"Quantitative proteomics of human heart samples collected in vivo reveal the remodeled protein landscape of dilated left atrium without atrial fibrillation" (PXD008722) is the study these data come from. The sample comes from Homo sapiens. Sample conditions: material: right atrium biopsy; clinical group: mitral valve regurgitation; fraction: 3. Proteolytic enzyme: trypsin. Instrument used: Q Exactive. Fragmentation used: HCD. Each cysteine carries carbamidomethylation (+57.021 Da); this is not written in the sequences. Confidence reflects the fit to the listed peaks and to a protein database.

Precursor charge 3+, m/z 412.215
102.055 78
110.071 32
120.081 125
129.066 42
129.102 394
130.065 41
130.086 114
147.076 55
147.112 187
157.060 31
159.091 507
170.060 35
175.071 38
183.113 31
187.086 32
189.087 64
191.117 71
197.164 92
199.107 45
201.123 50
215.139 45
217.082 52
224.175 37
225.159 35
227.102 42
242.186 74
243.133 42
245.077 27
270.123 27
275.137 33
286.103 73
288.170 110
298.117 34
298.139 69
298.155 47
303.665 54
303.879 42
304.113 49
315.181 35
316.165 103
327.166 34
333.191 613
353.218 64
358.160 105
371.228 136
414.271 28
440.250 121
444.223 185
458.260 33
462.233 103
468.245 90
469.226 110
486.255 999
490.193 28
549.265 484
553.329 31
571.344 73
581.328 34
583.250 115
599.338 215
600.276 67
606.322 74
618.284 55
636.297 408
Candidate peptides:
#1 KLEDLSSEWK, very high
PTMs: none | Chemical formula: C55H87N13O19 | Calculated monoisotopic mass: 1233.6241 Da | Share of listed intensity explained: 81% | Cleavages seen: 8 of 9 | Taxon: Homo sapiens | Measured neutral mass: 1233.623 Da | Order taken from the database: K1-L2
Ion assignments:
102.055	immonium E
129.102	y1-H2O
130.086	y1-NH3
147.076	internal SS-CO
147.112	y1
157.060	internal SS-H2O
159.091	immonium W
175.071	internal SS
183.113	internal LS-H2O
189.087	internal SE-CO
201.123	internal LS
215.139	internal LE-CO
217.082	internal SE
224.175	b2-H2O
225.159	b2-NH3
242.186	b2
243.133	internal LE
245.077	internal ED
275.137	y4²⁺
286.103	internal SSE-H2O
304.113	internal SSE
315.181	y2-H2O
316.165	y2-NH3
333.191	y2
353.218	b3-H2O
358.160	internal LED
371.228	b3
444.223	y3-H2O
458.260	a4
462.233	y3
468.245	b4-H2O
469.226	b4-NH3
486.255	b4
490.193	internal SSEW
549.265	y4
571.344	a5
581.328	b5-H2O
599.338	b5
618.284	y5-H2O
636.297	y5